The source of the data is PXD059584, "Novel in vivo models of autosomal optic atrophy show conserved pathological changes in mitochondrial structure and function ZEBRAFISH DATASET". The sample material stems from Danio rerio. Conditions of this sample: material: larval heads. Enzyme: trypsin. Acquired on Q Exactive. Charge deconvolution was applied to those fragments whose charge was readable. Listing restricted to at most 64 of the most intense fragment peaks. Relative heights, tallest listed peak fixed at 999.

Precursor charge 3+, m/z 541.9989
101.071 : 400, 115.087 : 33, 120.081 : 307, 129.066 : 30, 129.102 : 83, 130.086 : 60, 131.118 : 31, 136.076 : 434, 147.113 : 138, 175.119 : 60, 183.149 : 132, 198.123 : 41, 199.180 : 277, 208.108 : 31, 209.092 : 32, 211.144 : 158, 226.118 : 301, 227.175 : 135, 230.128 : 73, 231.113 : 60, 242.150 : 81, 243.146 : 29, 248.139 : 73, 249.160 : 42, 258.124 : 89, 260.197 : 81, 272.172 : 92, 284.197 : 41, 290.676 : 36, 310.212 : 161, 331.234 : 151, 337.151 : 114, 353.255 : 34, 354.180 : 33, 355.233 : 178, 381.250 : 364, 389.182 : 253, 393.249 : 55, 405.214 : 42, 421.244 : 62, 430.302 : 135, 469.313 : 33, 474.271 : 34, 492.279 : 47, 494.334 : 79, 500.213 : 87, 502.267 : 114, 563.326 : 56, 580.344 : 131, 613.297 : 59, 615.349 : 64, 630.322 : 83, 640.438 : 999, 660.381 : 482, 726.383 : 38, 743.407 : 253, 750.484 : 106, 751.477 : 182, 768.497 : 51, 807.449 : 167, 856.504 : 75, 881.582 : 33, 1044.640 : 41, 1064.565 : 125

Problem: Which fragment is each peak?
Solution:
mz,ion
101.071,imm Q
129.102,y(1)-18
130.086,y(1)-17
136.076,imm Y
147.113,y(1)
183.149,int PL-28
198.123,int QP-28
199.180,a(2)
211.144,int PL
226.118,int QP
227.175,b(2)
242.150,int LQ
260.197,y(2)
284.197,int LVA
310.212,int PLV
331.234,y(3)
354.180,int QPQ
355.233,b(3)
381.250,int PLVA
389.182,int PQY
405.214,int QYL
430.302,y(4)
494.334,int PLVAI
502.267,int PQYL
580.344,b(5)
630.322,int PQYLQ
640.438,y(6)
726.383,b(6)-17
743.407,b(6)
751.477,y(7)-17
768.497,y(7)
881.582,y(8)
1044.640,y(9)

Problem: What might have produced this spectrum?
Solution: LLQPQYLQPLVAIK (0.99)

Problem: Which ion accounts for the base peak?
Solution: Peak m/z 640.438 -> y(6): the last 6 residues (PLVAIK), charge 1+.

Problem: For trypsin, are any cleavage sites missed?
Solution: There are none.

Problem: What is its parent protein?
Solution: Sodium/potassium-transporting ATPase subunit beta (atp1b1a, Q6NYH5), residues 250 to 263.